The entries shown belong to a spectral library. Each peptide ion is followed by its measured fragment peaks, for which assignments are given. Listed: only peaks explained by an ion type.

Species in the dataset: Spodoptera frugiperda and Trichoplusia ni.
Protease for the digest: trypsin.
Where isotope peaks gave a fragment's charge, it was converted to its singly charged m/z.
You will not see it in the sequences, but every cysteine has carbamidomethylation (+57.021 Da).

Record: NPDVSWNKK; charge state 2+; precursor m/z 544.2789
[129.102,7] = y1-H2O, [130.086,3] = y1-NH3, [147.113,9] = y1, [159.092,4] = immonium W, [169.097,5] = internal-VS-H2O, [184.108,6] = a2, [185.092,22] = internal-PD-CO, [187.108,5] = internal-VS, [195.076,8] = b2-NH3, [212.103,14] = b2,
[213.087,12] = internal-PD, [243.145,3] = internal-NK, [275.207,3] = y2, [309.121,1] = b3-H2O, [310.102,7] = b3-NH3, [312.156,5] = internal-PDV, [327.130,5] = b3, [389.251,6] = y3, [409.172,1] = b4-NH3, [426.199,5] = b4,
[535.279,7] = parent-H2O²⁺, [575.327,6] = y4, [662.364,38] = y5, [761.431,31] = y6, [859.435,2] = y7-NH3, [876.459,41] = y7, [955.495,8] = y8-H2O, [973.512,100] = y8, [1087.561,47] = parent
Probability correct: 0.99

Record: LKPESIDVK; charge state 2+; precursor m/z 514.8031
[129.103,54] = y1-H2O, [130.087,1] = y1-NH3, [147.113,3] = y1, [199.108,1] = internal-PE-CO, [225.160,2] = b2-NH3, [227.103,4] = internal-PE, [242.187,7] = b2, [246.181,11] = y2, [296.127,1] = internal-PES-H2O, [314.135,4] = internal-PES,
[316.151,1] = internal-SID, [361.208,3] = y3, [542.246,21] = internal-PESID, [561.325,7] = y5, [641.316,5] = internal-PESIDV, [769.411,3] = y7-H2O, [783.430,2] = b7, [787.421,100] = y7, [915.512,3] = y8
Probability correct: 0.99

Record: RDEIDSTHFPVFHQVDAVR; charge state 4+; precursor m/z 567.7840
[120.081,6] = immonium F, [175.118,4] = y1, [197.128,5] = internal-PV, [285.134,6] = internal-HF, [335.187,4] = y6-H2O²⁺, [344.197,5] = y6²⁺, [345.226,10] = y3, [460.254,13] = y4, [486.261,6] = y8²⁺, [559.322,21] = y5,
[570.608,5] = b14³⁺, [599.775,4] = b10²⁺, [629.291,17] = b5, [670.351,4] = y6-NH3, [687.378,25] = y6, [716.321,4] = b6, [722.846,10] = b12²⁺, [799.353,8] = b7-H2O, [824.438,19] = y7, [926.437,10] = a8,
[936.418,11] = b8-H2O, [954.426,35] = b8, [971.506,11] = y8, [1101.497,19] = b9, [1150.604,8] = y10-NH3, [1167.626,44] = y10, [1269.623,4] = a11, [1297.621,21] = b11, [1314.696,20] = y11, [1451.757,8] = y12,
[1639.830,8] = y14, [2268.116,100] = parent
Probability correct: 0.99

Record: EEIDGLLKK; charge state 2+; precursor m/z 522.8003
[129.102,32] = y1-H2O, [130.086,7] = y1-NH3, [147.113,19] = y1, [201.124,6] = internal-ID-CO, [229.119,11] = internal-ID, [231.098,30] = a2, [241.082,23] = b2-H2O, [242.187,15] = internal-LK, [259.093,34] = b2, [275.208,23] = y2,
[286.141,24] = internal-IDG, [337.214,4] = y6²⁺, [354.166,9] = b3-H2O, [384.752,3] = y7-H2O²⁺, [388.293,14] = y3, [399.224,11] = internal-IDGL, [469.195,6] = b4-H2O, [501.376,5] = y4, [526.215,15] = b5-H2O, [558.398,65] = y5,
[639.299,5] = b6-H2O, [655.412,10] = y6-H2O, [673.425,100] = y6, [786.509,86] = y7, [897.540,13] = y8-H2O, [915.550,6] = y8, [1044.599,69] = parent
Probability correct: 0.99

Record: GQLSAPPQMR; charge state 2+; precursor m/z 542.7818
[158.093,2] = a2, [169.061,13] = b2-NH3, [175.119,2] = y1, [183.113,1] = internal-LS-H2O, [186.088,44] = b2, [201.124,2] = internal-LS, [226.118,1] = internal-PQ, [282.143,2] = b3-NH3, [299.172,8] = b3, [323.173,1] = internal-PPQ,
[368.189,1] = b4-H2O, [386.207,2] = b4, [394.210,2] = internal-APPQ, [439.229,2] = b5-H2O, [440.217,1] = b5-NH3, [457.242,2] = b5, [514.245,1] = y4-NH3, [531.271,7] = y4, [611.298,8] = y5-NH3, [628.324,100] = y5,
[699.361,26] = y6, [768.377,2] = y7-H2O, [786.394,78] = y7, [881.465,1] = y8-H2O, [882.461,1] = y8-H2O+i, [899.478,48] = y8
Probability correct: 0.99

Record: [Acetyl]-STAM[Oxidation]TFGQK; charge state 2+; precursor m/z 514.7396
[129.102,32] = y1-H2O, [130.087,15] = y1-NH3, [147.113,68] = y1, [213.088,62] = b2-H2O, [284.124,31] = b3-H2O, [332.194,56] = y3, [479.263,19] = y4, [580.308,73] = y5, [663.348,100] = y6-CH4SO, [727.350,72] = y6,
[798.388,58] = y7, [864.363,22] = b8-H2O
Probability correct: 0.99